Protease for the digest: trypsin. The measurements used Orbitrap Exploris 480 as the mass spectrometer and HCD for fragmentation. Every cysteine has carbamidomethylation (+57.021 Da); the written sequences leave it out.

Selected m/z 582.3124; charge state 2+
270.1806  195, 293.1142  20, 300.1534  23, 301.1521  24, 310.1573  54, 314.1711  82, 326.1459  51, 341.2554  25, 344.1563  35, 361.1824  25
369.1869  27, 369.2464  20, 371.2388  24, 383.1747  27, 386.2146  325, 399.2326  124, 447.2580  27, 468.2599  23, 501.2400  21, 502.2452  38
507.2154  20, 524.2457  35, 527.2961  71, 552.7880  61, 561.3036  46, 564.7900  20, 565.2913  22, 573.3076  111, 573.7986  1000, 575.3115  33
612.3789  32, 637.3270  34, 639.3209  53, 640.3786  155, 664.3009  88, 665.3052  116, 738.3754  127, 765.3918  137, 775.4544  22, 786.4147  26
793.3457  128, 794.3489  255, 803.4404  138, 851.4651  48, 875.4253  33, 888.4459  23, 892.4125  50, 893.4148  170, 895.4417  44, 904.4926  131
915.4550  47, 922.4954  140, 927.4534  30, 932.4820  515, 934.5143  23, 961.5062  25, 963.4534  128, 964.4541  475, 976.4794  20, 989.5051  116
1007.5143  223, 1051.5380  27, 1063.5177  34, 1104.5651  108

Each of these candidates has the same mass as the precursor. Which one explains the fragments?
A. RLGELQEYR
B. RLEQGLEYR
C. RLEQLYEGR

Option: C; peptide: RLEQLYEGR.

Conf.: very strong, 99%
Explained peaks: 361.1824 (y3), 524.2457 (y4), 637.3270 (y5), 765.3918 (y6), 1007.5143 (y8), 399.2326 (b3), 527.2961 (b4), 640.3786 (b5), 803.4404 (b6), 932.4820 (b7), 989.5051 (b8), 344.1563 (y3-NH3), 507.2154 (y4-NH3), 786.4147 (b6-NH3), 915.4550 (b7-NH3), 371.2388 (a3), 612.3789 (a5), 904.4926 (a7), 961.5062 (a8), 573.3076 (parent-H2O++), 573.7986 (parent-NH3++), 293.1142 (int(YE))
Probably co-isolated: VVAVEYDPNR (2+, m/z 581.30): 270.1806 (b3), 369.2464 (b4), 386.2146 (y3), 501.2400 (y4), 664.3009 (y5), 793.3457 (y6), 892.4125 (y7), 963.4534 (y8)